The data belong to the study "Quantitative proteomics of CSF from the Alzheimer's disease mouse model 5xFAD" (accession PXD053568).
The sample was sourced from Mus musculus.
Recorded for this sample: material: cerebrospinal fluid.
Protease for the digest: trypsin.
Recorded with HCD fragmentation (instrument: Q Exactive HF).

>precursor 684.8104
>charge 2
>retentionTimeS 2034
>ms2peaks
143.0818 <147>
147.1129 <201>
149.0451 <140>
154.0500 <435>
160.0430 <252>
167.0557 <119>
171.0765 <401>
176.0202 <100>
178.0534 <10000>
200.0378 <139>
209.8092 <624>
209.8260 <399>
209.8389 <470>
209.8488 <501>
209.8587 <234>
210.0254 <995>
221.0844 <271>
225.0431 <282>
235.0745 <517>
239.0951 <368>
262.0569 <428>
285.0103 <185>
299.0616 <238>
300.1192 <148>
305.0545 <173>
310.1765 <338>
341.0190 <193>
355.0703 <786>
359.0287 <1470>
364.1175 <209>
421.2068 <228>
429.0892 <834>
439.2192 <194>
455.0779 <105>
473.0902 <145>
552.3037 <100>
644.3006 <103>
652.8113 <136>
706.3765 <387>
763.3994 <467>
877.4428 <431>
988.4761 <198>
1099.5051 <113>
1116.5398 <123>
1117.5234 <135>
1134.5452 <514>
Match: SM(+15.99)EQNGPGLEYK
Confidence in the match: 0.99
Calculated monoisotopic mass: 1367.6027 Da; Precursor error: +2.6 ppm; Intensity explained: 19%; Bonds covered: 9 of 11; From protein: Neural cell adhesion molecule L1-like protein (Chl1, P70232); Position in protein: 737-748; Precursor neutral mass: 1367.606 Da; Order not shown by the fragments: S1-M2, P7-G8
Fragment ions: 147.1129: y1; 171.0765: b2-CH4SO; 235.0745: b2; 300.1192: b3-CH4SO; 310.1765: y2; 364.1175: b3; 421.2068: y3-H2O; 439.2192: y3; 552.3037: y4; 652.8113: precursor-CH4SO++; 706.3765: y6; 763.3994: y7; 877.4428: y8; 988.4761: y9-NH3; 1116.5398: y10-H2O; 1117.5234: y10-NH3; 1134.5452: y10